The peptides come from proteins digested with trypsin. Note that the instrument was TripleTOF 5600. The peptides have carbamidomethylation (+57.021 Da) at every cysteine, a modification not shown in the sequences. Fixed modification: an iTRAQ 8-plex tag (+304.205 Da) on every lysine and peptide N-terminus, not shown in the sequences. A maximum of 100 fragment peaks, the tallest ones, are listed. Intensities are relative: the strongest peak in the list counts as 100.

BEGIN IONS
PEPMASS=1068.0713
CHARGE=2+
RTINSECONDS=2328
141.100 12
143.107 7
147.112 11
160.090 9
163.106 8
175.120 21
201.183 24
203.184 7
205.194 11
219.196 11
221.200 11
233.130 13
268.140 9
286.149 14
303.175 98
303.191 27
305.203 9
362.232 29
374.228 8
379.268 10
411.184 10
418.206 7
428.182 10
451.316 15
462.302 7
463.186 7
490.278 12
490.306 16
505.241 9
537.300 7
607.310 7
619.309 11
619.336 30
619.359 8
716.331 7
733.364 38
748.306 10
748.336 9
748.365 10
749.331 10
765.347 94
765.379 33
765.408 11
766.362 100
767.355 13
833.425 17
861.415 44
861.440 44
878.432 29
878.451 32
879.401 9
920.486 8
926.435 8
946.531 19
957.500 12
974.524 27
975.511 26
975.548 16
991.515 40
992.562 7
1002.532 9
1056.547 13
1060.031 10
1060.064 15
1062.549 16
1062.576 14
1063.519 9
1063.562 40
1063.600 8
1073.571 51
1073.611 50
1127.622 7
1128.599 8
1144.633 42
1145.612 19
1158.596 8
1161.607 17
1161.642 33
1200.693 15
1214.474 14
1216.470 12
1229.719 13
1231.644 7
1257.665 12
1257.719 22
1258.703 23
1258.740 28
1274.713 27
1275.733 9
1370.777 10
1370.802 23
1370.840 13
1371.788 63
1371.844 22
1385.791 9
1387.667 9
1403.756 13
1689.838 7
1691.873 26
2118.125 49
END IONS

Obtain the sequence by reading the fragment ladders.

Precursor: m/z 1068.0713; charge: 2+; neutral mass: 2134.128 Da.

y series, C-terminal residue first, counted from water plus a proton (19.018):
y1 175.120: +156.102 = R
y2 303.175: +128.055 = Q
y3 418.206: +115.031 = D
y4 505.241: +87.035 = S
y6 765.347: +260.106 = perhaps L/I + M(+15.99), or P + Y (order unknown)
y7 878.432: +113.085 = L/I
y8 991.515: +113.083 = L/I
y9 1062.549: +71.034 = A
y11 1274.713: +212.164 = perhaps L/I + V (order unknown)
From: last y ion; to: whole peptide (MH+); difference: 860.42 = an unassigned stretch

Reading the b ions from the N-terminus, with a proton (1.007) as the start:
b1 362.232: +361.225 = G with the terminal +304.21
b3 619.336: +257.104 = perhaps A + W, or E + Q (order unknown)
b4 733.364: +114.028 = N
b5 861.440: +128.076 = Q
b6 974.524: +113.084 = L/I
b8 1144.633: +170.109 = perhaps A + V, or G + L/I (order unknown)
b9 1257.719: +113.086 = L/I
b10 1370.802: +113.083 = L/I

From b 974.524, y 1062.549 and the neutral mass: 99.07 = V

Combined: G[gap 257.104]NQLVALL[gap 260.106]SDQR. These steps give only the mass of each gap. Mass does not tell L from I, so L stands for either.

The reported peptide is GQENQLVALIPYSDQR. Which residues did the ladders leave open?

Gap 257.104 -> QE (257.101)
Gap 260.106 -> PY (260.116)
Its calculated mass is 2134.133 Da, and the precursor gives 2134.128.

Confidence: firm
Fragment annotation: y1+ at 175.12, y2-NH3+ at 286.15, y2+ at 303.18, b1+ at 362.23, y3+ at 418.21, a2+ at 462.30, int. PYSD at 463.19, y4+ at 505.24, b3+ at 619.34, b4+ at 733.36, y6-NH3+ at 748.34, y6+ at 765.35, y7-NH3+ at 861.42, b5+ at 861.44, y7+ at 878.43, y15-H2O++ at 878.45, a6+ at 946.53, b6-NH3+ at 957.50, b6+ at 974.52, y8+ at 991.52, b7-NH3+ at 1056.55, y9+ at 1062.55, b7+ at 1073.57, b8-NH3+ at 1127.62, b8+ at 1144.63, y10+ at 1161.64, a9+ at 1229.72, y11-NH3+ at 1257.67, b9+ at 1257.72, y11+ at 1274.71, b10+ at 1370.80